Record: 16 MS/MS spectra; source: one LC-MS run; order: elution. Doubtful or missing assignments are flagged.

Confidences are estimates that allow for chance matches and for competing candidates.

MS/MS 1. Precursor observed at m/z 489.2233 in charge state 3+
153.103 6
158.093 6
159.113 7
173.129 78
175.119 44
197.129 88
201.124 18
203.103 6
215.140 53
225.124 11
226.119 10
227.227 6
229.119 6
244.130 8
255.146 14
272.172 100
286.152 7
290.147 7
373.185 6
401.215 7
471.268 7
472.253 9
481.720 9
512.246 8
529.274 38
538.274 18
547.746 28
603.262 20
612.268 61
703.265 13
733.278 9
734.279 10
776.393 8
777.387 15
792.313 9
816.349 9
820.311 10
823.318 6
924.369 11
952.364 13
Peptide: EIEDQNSVQEPR + a sodium ion in place of a proton (+21.982 Da) (site open)
Match confidence: fairly confident
Protein match: Zgc:55673 protein (lsm14b, A8E580)
Location: 267-278
Protein's organism: Danio rerio
Fragment ions: 158.093 = y(1)-17, 175.119 = y(1), 215.140 = a(2), 225.124 = b(2)-18, 255.146 = y(2)-17, 272.172 = y(2), 401.215 = y(3), 512.246 = y(4)-17, 529.274 = y(4), 547.746 = y(9)^2+, 603.262 = y(10)-18^2+, 612.268 = y(10)^2+, 733.278 = b(6)-18, 820.311 = b(7)-18

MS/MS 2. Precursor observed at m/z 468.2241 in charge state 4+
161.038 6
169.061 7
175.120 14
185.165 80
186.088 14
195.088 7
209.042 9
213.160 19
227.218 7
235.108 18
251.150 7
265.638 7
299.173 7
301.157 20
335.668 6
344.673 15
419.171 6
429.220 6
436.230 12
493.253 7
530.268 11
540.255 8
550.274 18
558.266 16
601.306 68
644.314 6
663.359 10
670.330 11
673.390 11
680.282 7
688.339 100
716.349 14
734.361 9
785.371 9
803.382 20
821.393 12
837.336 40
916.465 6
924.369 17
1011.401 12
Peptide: VLGQLHGGPSSC[+45.9877]SATGT[-18.0106]NR
Match confidence: doubtful
Alternative assignments: VLGQLHGGPSSC[+45.9877]SAT[-18.0106]GTNR - doubtful
The doubt is over which residue is modified.
Fragment ions (best match): 175.120 = y(1), 185.165 = a(2), 186.088 = int GQ, 195.088 = int HG, 213.160 = b(2), 251.150 = int LH, 265.638 = y(5)^2+, 299.173 = int LGQ, 301.157 = y(6)^2+, 335.668 = y(7)-18^2+, 344.673 = y(7)^2+, 419.171 = y(8)^2+, 429.220 = y(4), 436.230 = int GQLH, 530.268 = y(5), 601.306 = y(6), 670.330 = y(7)-18, 680.282 = y(14)^2+, 688.339 = y(7), 837.336 = y(8), 924.369 = y(9), 1011.401 = y(10)

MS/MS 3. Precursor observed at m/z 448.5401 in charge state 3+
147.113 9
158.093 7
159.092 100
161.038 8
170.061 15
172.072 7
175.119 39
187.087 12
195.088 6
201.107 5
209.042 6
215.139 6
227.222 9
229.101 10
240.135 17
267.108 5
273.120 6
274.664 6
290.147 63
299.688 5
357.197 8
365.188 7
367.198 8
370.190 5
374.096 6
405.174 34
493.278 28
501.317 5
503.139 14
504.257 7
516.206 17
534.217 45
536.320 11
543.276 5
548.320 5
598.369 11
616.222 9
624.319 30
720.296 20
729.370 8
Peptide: D[Dehydrated]GIKPMWEDDR
Match confidence: leaning
Fragment ions: 158.093 = y(1)-17, 159.092 = imm W, 175.119 = y(1), 201.107 = int PM-28, 229.101 = int PM, 240.135 = a(3), 273.120 = y(2)-17, 290.147 = y(2), 357.197 = int KPM, 405.174 = y(3), 493.278 = b(5), 516.206 = y(4)-18, 534.217 = y(4), 543.276 = int KPMW, 624.319 = b(6), 720.296 = y(5)

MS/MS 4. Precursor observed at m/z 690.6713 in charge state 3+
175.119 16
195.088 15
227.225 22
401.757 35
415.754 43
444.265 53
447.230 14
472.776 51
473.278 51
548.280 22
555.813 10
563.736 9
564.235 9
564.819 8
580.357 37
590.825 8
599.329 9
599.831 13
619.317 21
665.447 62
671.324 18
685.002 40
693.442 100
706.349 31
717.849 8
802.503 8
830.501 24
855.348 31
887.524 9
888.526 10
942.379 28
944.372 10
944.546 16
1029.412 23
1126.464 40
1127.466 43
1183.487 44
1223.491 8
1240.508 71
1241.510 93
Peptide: [+26.0157]-RVLGQLHGGPSSC[+45.9877]SATGTNR
Match confidence: doubtful
Fragment ions: 175.119 = y(1), 195.088 = int HG, 415.754 = b(7)^2+, 444.265 = b(8)^2+, 447.230 = y(4), 472.776 = b(9)^2+, 473.278 = b(9)^2+ isotope, 548.280 = y(5), 555.813 = b(11)-18^2+, 563.736 = y(11)^2+, 564.235 = y(11)^2+ isotope, 564.819 = b(11)^2+, 580.357 = b(5), 599.329 = b(12)-18^2+, 599.831 = b(12)-18^2+ isotope, 619.317 = y(6), 665.447 = a(6), 685.002 = precursor-17^3+, 693.442 = b(6), 706.349 = y(7), 802.503 = a(7), 830.501 = b(7), 855.348 = y(8), 887.524 = b(8), 888.526 = b(8) isotope, 942.379 = y(9), 944.546 = b(9), 1029.412 = y(10), 1126.464 = y(11), 1127.466 = y(11) isotope, 1183.487 = y(12), 1223.491 = y(13)-17, 1240.508 = y(13), 1241.510 = y(13) isotope

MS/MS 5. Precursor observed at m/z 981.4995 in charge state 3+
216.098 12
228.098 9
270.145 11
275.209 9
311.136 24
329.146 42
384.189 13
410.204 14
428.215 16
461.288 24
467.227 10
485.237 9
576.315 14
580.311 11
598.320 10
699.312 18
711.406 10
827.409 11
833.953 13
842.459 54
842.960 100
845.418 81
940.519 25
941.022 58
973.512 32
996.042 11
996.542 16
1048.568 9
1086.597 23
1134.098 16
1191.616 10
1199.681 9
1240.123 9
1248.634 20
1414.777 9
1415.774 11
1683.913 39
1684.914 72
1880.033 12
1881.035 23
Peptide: ASSTVNNGN[Deamidated]SQPVPTANTIIKPGDDWKK with an M+2 precursor
Match confidence: doubtful
Alternative assignments: ASSTVNNGNSQ[Deamidated]PVPTANTIIKPGDDWKK with an M+2 precursor - doubtful; ASSTVNN[Deamidated]GNSQPVPTANTIIKPGDDWKK with an M+2 precursor - doubtful
Protein match: Probable ATP-dependent RNA helicase DDX6 (ddx6, A0AC58HUN9)
Location: 48-75
Protein's organism: Danio rerio
Fragment ions (best match): 216.098 = int SQ, 228.098 = b(3)-18, 270.145 = int PTA, 275.209 = y(2), 329.146 = b(4)-18, 384.189 = int PTAN, 428.215 = b(5)-18, 461.288 = y(3), 485.237 = int PTANT, 576.315 = y(4), 580.311 = int PVPTAN, 598.320 = int PTANTI, 699.312 = int PGDDWK, 827.409 = y(7)-18, 833.953 = y(15)-17^2+, 842.459 = y(15)^2+, 842.960 = y(15)^2+ isotope, 845.418 = y(7), 940.519 = y(17)^2+, 941.022 = y(17)^2+ isotope, 973.512 = y(8), 996.042 = y(18)-17^2+, 996.542 = y(18)-17^2+ isotope, 1086.597 = y(9), 1134.098 = y(21)^2+, 1199.681 = y(10), 1414.777 = y(12), 1415.774 = y(12) isotope, 1683.913 = y(15), 1684.914 = y(15) isotope, 1880.033 = y(17), 1881.035 = y(17) isotope

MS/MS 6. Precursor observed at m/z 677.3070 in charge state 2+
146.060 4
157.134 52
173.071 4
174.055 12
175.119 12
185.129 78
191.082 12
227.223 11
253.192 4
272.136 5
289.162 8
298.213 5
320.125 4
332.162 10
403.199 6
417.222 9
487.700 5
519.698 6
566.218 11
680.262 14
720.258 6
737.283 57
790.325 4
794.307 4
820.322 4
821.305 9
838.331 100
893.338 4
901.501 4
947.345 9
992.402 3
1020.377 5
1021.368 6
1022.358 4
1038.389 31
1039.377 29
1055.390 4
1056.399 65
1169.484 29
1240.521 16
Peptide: IAIW[+31.9898]TGNC[+45.9877]QNR
Match confidence: tentative
Fragment ions: 157.134 = a(2), 175.119 = y(1), 185.129 = b(2), 272.136 = y(2)-17, 289.162 = y(2), 298.213 = b(3), 320.125 = int W[+31.9898]T, 332.162 = int IW[+31.9898], 403.199 = int AIW[+31.9898], 417.222 = y(3), 519.698 = y(8)-18^2+, 566.218 = y(4), 680.262 = y(5), 720.258 = y(6)-17, 737.283 = y(6), 820.322 = y(7)-18, 821.305 = y(7)-17, 838.331 = y(7), 1038.389 = y(8)-18, 1039.377 = y(8)-17, 1056.399 = y(8), 1169.484 = y(9), 1240.521 = y(10)

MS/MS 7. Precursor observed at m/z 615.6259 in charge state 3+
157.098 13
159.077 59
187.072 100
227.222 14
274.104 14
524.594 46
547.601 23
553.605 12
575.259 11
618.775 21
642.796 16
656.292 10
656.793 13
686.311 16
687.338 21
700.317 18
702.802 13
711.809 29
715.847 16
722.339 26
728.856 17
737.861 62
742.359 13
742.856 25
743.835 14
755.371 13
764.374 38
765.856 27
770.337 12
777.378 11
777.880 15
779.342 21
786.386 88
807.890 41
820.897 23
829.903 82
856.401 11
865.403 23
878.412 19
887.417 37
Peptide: no peptide assigned

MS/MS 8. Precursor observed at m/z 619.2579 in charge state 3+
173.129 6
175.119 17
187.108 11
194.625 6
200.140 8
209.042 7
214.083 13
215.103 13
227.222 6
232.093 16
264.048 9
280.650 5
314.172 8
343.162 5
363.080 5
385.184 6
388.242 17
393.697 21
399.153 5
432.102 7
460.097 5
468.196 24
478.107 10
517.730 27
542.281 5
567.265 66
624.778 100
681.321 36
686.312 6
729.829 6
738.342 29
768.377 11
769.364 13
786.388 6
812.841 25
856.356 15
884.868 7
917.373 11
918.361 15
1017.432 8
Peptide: SGSC[+45.9877]NIDVVC[+45.9877]PEGDGRR
Match confidence: fairly confident
Protein match: Protease 1 (P15636)
Location: 208-224
Protein's organism: Achromobacter lyticus
Fragment ions: 175.119 = y(1), 187.108 = int DV-28, 194.625 = y(3)^2+, 214.083 = b(3)-18, 215.103 = int DV, 232.093 = b(3), 264.048 = int C[+45.9877]N, 280.650 = y(5)^2+, 314.172 = int DVV, 343.162 = int NID, 363.080 = b(4)-18, 385.184 = y(7)-17^2+, 388.242 = y(3), 393.697 = y(7)^2+, 399.153 = int PEGD, 468.196 = y(8)^2+, 478.107 = b(5)-17, 517.730 = y(9)^2+, 542.281 = y(5)-18, 567.265 = y(10)^2+, 624.778 = y(11)^2+, 681.321 = y(12)^2+, 729.829 = y(13)-17^2+, 738.342 = y(13)^2+, 768.377 = y(7)-18, 769.364 = y(7)-17, 786.388 = y(7), 812.841 = y(14)^2+, 856.356 = y(15)^2+, 884.868 = y(16)^2+, 917.373 = y(8)-18, 918.361 = y(8)-17, 1017.432 = y(9)-17

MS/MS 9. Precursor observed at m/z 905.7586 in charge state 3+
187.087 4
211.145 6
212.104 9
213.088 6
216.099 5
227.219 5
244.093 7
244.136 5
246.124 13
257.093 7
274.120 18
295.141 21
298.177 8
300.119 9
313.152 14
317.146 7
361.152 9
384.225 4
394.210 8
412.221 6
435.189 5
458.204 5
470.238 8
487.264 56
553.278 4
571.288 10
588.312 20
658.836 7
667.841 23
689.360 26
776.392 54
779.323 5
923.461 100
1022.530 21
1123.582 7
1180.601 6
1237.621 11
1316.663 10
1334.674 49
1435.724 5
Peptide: none found

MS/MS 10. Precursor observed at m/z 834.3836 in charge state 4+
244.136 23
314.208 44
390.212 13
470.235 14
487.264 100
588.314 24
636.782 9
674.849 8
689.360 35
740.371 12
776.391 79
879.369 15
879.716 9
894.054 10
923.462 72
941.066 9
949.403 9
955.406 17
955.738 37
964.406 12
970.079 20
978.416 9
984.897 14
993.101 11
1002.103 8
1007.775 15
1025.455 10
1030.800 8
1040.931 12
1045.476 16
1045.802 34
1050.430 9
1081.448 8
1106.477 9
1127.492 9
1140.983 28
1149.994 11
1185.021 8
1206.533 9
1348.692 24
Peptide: TVLINDSTQLPHDYC[Methylthio]TTPGGTLFSTTPGGTR, carrying a calcium ion in place of two protons (+37.947 Da) at an undetermined site
Match confidence: tentative
Fragment ions: 244.136 = y(5)^2+, 314.208 = b(3), 390.212 = y(4), 470.235 = y(5)-17, 487.264 = y(5), 588.314 = y(6), 674.849 = y(14)^2+, 689.360 = y(7), 776.391 = y(8), 923.462 = y(9), 970.079 = y(27)^3+, 1007.775 = y(28)^3+, 1045.476 = y(29)^3+, 1045.802 = y(29)^3+ isotope, 1140.983 = b(21)-18^2+, 1149.994 = b(21)^2+, 1206.533 = b(22)^2+, 1348.692 = y(14)

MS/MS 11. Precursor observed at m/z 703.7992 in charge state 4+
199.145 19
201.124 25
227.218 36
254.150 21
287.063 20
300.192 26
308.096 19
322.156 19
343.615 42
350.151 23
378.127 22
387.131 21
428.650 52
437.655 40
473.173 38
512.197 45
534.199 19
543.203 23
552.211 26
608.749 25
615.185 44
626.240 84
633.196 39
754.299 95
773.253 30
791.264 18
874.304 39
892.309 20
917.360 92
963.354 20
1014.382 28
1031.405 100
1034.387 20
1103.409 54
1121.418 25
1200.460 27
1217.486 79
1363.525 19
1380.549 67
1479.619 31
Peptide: HC[+45.9877]GMGTASTAASIVVYWNYQNSTC[+45.9877]R
Match confidence: fairly confident
Protein match: Protease 1 (P15636)
Location: 262-286
Protein's organism: Achromobacter lyticus
Fragment ions: 199.145 = int VV, 201.124 = int SI, 287.063 = b(2), 300.192 = int SIV, 308.096 = b(6)-18^2+, 322.156 = int YW-28, 343.615 = b(7)-18^2+, 350.151 = int YW, 387.131 = b(8)-18^2+, 437.655 = b(9)-18^2+, 473.173 = b(10)-18^2+, 512.197 = y(4), 552.211 = b(12)-18^2+, 608.749 = b(13)-18^2+, 615.185 = b(6)-18, 626.240 = y(5), 633.196 = b(6), 754.299 = y(6), 773.253 = b(8)-18, 791.264 = b(8), 874.304 = b(9)-18, 892.309 = b(9), 917.360 = y(7), 963.354 = b(10), 1014.382 = y(8)-17, 1031.405 = y(8), 1034.387 = b(11), 1103.409 = b(12)-18, 1121.418 = b(12), 1200.460 = y(9)-17, 1217.486 = y(9), 1363.525 = y(10)-17, 1380.549 = y(10), 1479.619 = y(11)

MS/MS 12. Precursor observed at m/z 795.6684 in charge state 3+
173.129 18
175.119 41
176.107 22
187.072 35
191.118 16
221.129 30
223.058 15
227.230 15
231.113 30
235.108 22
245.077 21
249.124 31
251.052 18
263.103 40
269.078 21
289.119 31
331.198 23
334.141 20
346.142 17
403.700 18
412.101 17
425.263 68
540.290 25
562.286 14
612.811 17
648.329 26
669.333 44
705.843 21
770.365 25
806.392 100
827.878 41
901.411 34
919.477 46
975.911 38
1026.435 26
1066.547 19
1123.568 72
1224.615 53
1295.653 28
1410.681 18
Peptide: N[+0.9840]AFTC[+45.9877]FDEDATGFIHEDHLR
Match confidence: fairly confident
Protein match: Uncharacterized protein isoform X1 (myl9a, A0AC58IJP4)
Location: 106-125
Protein's organism: Danio rerio
Fragment ions: 175.119 = y(1), 187.072 = b(2), 221.129 = int FT-28, 223.058 = int TC[+45.9877]-28, 231.113 = int FT-18, 235.108 = int FD-28, 245.077 = int DE, 249.124 = int FT, 251.052 = int TC[+45.9877], 263.103 = int FD, 334.141 = b(3), 403.700 = y(6)^2+, 412.101 = int C[+45.9877]FD, 425.263 = y(3), 540.290 = y(4), 562.286 = y(9)^2+, 612.811 = y(10)^2+, 648.329 = y(11)^2+, 669.333 = y(5), 705.843 = y(12)^2+, 770.365 = y(13)^2+, 806.392 = y(6), 827.878 = y(14)^2+, 901.411 = y(15)^2+, 919.477 = y(7), 975.911 = y(16)^2+, 1026.435 = y(17)^2+, 1066.547 = y(8), 1123.568 = y(9), 1224.615 = y(10), 1295.653 = y(11), 1410.681 = y(12)

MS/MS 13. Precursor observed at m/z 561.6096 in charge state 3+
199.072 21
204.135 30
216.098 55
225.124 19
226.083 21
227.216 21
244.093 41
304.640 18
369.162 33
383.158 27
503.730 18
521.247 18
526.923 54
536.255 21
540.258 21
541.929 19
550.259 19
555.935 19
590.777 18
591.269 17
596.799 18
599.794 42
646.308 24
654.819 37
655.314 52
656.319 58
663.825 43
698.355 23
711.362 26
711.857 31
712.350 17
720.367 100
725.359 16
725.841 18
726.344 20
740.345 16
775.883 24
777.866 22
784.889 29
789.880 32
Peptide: unassigned

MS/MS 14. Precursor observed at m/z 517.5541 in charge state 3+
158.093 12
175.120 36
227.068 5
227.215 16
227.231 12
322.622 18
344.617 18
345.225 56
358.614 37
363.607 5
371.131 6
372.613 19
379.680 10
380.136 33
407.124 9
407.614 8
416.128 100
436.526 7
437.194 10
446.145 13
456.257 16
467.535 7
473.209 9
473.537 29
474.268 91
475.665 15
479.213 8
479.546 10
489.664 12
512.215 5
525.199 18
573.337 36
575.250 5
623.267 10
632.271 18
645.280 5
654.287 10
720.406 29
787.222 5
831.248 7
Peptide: DQGTFEDFVEGLR, carrying a calcium ion in place of two protons (+37.947 Da) at an undetermined site
Match confidence: fairly confident
Fragment ions: 158.093 = y(1)-17, 175.120 = y(1), 227.068 = b(2)-17, 345.225 = y(3), 436.526 = y(11)^3+, 456.257 = y(4)-18, 474.268 = y(4), 479.213 = y(12)^3+, 479.546 = y(12)^3+ isotope, 573.337 = y(5), 575.250 = y(9)^2+, 645.280 = y(11)-18^2+, 654.287 = y(11)^2+, 720.406 = y(6), 831.248 = b(7)

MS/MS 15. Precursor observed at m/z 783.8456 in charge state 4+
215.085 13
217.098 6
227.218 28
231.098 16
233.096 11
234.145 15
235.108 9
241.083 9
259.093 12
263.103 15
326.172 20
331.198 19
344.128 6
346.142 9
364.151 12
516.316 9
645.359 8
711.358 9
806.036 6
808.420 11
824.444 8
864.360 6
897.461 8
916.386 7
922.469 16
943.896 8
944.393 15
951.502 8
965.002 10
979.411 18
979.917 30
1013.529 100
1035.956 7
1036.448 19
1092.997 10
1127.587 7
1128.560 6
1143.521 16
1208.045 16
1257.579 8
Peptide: MTEEEVETLLAGHEDANGC[Methylthio]INYEELVR with a sodium ion in place of a proton (+21.982 Da) (unlocalised)
Match confidence: tentative
Fragment ions: 215.085 = b(2)-18, 233.096 = b(2), 344.128 = b(3)-18, 516.316 = y(4), 645.359 = y(5), 808.420 = y(6), 922.469 = y(7), 943.896 = y(16)^2+, 944.393 = y(16)^2+ isotope, 979.411 = y(17)^2+, 979.917 = y(17)^2+ isotope, 1035.956 = y(18)^2+

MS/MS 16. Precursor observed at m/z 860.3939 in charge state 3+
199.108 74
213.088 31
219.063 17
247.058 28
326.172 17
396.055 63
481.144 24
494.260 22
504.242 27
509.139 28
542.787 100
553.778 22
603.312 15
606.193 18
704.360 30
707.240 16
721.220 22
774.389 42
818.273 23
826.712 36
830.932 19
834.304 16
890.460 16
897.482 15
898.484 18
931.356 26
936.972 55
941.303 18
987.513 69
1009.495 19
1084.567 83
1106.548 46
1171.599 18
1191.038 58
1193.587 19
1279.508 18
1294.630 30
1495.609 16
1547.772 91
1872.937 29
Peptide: no peptide assigned

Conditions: The sample is from Danio rerio. Proteolytic enzyme: trypsin. Fragmentation type: HCD.